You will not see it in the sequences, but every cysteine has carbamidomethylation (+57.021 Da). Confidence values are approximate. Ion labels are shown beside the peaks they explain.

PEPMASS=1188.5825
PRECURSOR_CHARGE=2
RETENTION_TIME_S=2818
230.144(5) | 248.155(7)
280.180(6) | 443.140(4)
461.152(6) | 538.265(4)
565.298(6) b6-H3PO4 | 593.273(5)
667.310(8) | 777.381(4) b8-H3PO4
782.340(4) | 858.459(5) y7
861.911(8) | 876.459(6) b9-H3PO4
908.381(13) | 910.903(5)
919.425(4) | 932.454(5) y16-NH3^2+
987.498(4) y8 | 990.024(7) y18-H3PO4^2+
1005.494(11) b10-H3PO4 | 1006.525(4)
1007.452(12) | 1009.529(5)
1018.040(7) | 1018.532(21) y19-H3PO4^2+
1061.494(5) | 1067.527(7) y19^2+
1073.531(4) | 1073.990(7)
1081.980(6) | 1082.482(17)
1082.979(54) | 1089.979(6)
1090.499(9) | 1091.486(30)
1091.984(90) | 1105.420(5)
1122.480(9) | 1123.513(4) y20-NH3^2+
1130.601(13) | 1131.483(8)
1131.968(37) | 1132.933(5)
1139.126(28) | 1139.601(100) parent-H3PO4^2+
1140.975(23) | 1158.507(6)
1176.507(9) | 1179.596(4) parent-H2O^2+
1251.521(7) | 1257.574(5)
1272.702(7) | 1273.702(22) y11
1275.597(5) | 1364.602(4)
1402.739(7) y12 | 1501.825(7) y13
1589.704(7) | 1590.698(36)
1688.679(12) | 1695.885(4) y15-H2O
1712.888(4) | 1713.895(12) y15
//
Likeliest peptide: LEGPVS[+79.9663]PDVEPGK[+4.0251]EETEESK[+4.0251]K[+4.0251]
Probability correct: 90%
Matched intensity: 30%
Bonds covered: 7 of 20
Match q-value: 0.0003
Order not fixed by the main ion series: L1-E2, G3-S6, P7-D8, P11-K13, E15-K21

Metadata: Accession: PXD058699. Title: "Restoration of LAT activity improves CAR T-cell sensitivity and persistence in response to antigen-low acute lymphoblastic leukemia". Origin (species): Homo sapiens. The sample: strain: Jurkat (CD22BBz CAR clone) co-incubated with NALM6; material: cells; time: 15 min co-incubation; extract: phosphopeptides (TiO2 and Fe-NTA enrichment); fraction: high pH fraction 6. Digestion enzyme: trypsin. Acquisition: HCD on Q Exactive HF-X.